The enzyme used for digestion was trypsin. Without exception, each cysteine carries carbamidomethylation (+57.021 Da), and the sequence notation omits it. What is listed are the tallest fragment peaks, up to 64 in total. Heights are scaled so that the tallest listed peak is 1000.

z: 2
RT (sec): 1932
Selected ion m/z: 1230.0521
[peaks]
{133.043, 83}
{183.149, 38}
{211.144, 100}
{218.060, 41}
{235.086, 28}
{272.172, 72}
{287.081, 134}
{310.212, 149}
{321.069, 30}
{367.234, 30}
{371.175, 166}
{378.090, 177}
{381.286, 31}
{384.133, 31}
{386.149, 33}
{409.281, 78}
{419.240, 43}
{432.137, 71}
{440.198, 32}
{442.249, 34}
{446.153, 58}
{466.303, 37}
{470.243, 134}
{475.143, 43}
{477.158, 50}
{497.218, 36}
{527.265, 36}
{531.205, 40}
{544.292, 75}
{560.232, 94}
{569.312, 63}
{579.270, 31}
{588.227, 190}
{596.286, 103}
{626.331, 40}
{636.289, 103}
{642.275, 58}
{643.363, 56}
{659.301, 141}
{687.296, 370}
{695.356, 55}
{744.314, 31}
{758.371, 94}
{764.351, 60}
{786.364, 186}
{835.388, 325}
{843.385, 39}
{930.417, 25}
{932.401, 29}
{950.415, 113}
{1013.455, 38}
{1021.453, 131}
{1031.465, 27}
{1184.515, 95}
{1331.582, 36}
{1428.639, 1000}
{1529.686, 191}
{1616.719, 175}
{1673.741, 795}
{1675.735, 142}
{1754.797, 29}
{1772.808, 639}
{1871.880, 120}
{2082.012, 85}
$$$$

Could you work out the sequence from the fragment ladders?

The uncharged mass of the precursor at m/z 1230.0521 (2+) is 2458.090 Da.

y series, C-terminal residue first, counted from water plus a proton (19.018):
y2 272.172: +253.154 = a gap that fits P + R (order open)
y3 419.240: +147.068 = F
y4 579.270: +160.030 = C(+57.02)
y5 636.289: +57.019 = G
y6 764.351: +128.062 = Q
y7 835.388: +71.037 = A
y8 950.415: +115.027 = D
y9 1021.453: +71.038 = A
y10 1184.515: +163.062 = Y
y11 1331.582: +147.067 = F
y12 1428.639: +97.057 = P
y13 1529.686: +101.047 = T
y14 1616.719: +87.033 = S
y15 1673.741: +57.022 = G
y16 1772.808: +99.067 = V
y17 1871.880: +99.072 = V
y19 2082.012: +210.132 = a gap that fits L/I + P (order open)
The last y ion falls 377.08 short of MH+, which corresponds to a stretch that the mass alone does not identify

b series, N-terminal end first, starting from the mass of a proton (1.007):
b2 218.060: +217.053 = a gap that fits C(+57.02) + G (order open)
b3 378.090: +160.030 = C(+57.02)
b4 475.143: +97.053 = P
b5 588.227: +113.084 = L/I
b6 687.296: +99.069 = V
b7 786.364: +99.068 = V
b8 843.385: +57.021 = G
b9 930.417: +87.032 = S
b10 1031.465: +101.048 = T

These steps get as far as {217.053}CPLVVGSTPFYADAQGCF{253.154}, leaving the gaps open. Each L may be isoleucine.

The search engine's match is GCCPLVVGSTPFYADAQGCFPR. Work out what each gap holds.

217.053 Da is GC[Carbamidomethyl], whose residues add up to 217.052.
253.154 Da is PR, whose residues add up to 253.154.
The whole peptide comes to 2458.087 Da, against 2458.090 measured.

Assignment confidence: secure, 99%
Identified fragments: [(272.17, "y2"), (419.24, "y3"), (579.27, "y4"), (636.29, "y5"), (764.35, "y6"), (835.39, "y7"), (950.42, "y8"), (1021.45, "y9"), (1184.52, "y10"), (1331.58, "y11"), (1428.64, "y12"), (1529.69, "y13"), (1616.72, "y14"), (1673.74, "y15"), (1772.81, "y16"), (1871.88, "y17"), (2082.01, "y19"), (218.06, "b2"), (378.09, "b3"), (475.14, "b4"), (588.23, "b5"), (687.30, "b6"), (786.36, "b7"), (843.39, "b8"), (930.42, "b9"), (1031.47, "b10"), (932.40, "y8-H2O"), (1754.80, "y16-H2O"), (1013.46, "b10-H2O"), (560.23, "a5"), (659.30, "a6"), (758.37, "a7"), (183.15, "int. PL-CO"), (211.14, "int. PL"), (310.21, "int. PLV"), (321.07, "int. CC"), (371.18, "int. CPL"), (409.28, "int. PLVV"), (466.30, "int. PLVVG"), (470.24, "int. CPLV"), (531.21, "int. CCPL"), (133.04, "imm(C(cam))")]